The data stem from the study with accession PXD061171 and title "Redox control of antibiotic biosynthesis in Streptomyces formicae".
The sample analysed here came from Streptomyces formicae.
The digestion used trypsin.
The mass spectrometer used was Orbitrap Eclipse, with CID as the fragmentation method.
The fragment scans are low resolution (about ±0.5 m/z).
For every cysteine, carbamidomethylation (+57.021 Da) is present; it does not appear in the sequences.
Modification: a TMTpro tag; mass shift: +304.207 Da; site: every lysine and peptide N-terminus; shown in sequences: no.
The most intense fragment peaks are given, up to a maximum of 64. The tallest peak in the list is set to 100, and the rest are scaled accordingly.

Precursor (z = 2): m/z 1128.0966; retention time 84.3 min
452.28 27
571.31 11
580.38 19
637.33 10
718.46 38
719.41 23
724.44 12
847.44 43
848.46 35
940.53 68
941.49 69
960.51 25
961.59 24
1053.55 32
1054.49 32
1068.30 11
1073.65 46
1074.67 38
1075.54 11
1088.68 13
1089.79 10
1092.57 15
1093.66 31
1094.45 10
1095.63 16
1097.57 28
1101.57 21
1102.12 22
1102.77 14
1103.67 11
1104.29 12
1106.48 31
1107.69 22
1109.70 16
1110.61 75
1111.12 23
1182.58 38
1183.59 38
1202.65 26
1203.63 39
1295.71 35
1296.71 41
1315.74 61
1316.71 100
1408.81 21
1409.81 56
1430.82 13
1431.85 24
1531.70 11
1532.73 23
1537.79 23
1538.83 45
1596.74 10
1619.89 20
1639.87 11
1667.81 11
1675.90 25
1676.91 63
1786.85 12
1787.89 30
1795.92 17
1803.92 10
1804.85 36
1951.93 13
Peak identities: {"y7": 718.46, "y8": 847.44, "y9": 960.51, "y10": 1073.65, "y11": 1202.65, "y12": 1315.74, "y13": 1430.82, "y14": 1531.70, "y16": 1675.90, "y17": 1803.92, "b1": 452.28, "b2": 580.38, "b3": 637.33, "b4": 724.44, "b6": 940.53, "b7": 1053.55, "b8": 1182.58, "b9": 1295.71, "b10": 1408.81, "b11": 1537.79, "y17-NH3": 1786.85, "y7 M+1": 719.41, "y10 M+1": 1074.67}
Suggested sequence: FQGSTDIELIETGVSQAR (99%)
Mods: only the fixed ones
Calculated mass: 2254.1766 Da
Mass error: +0.9 ppm
Intensity explained: 36%
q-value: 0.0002
Protein match: Putative, related to broad specificity phosphatase (KY5_2698c, A0A291Q871)
Residues: 24-41
Taxon: Streptomyces formicae
Order not shown by the fragments: T12-R18